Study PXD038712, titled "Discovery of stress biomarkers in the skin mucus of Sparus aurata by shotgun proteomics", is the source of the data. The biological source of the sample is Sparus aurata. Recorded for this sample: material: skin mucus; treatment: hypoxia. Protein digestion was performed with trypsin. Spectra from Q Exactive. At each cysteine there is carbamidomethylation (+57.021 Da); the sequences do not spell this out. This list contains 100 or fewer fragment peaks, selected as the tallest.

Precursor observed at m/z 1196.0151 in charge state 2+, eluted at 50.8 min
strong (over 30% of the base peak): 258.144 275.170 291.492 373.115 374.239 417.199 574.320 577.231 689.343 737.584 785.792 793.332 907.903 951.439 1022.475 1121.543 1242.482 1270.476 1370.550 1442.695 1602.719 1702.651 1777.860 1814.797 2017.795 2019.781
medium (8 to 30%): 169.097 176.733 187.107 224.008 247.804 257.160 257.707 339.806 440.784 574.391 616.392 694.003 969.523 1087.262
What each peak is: 275.170 = y2 +QK | 374.239 = y3 +V | 574.320 = y5 +AE | 689.343 = y6 +N(+0.98) | 951.439 = y8 +FD | 1022.475 = y9 +A | 1121.543 = y10 +V | 1442.695 = y13 +PSH | 1602.719 = y14 +C | 1814.797 = y16 +PD | 907.903 = y16^2 | 187.107 = b2 +VS | 417.199 = b4 +ET | 577.231 = b5 +C | 1270.476 = b11 | 2017.795 = b18 | 257.160 = y2-H2O | 258.144 = y2-NH3 | 169.097 = b2-H2O | 1242.482 = a11 | 373.115 = int. CPD
Candidates, best first:
1. VSETCPDCPSHVAFDN(+0.98)AEVQK [99%]
Formula: C99H151N27O38S2 | Theoretical neutral mass: 2390.0155 Da | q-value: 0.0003 | Source protein: Fetuin B (LOC115591718, A0A671VS13) | Residues: 228-248 | Protein's organism: Sparus aurata | Order not fixed by the main ion series: V1-S2, E3-T4, P6-D7, P9-H11, F14-D15, A17-E18, Q20-K21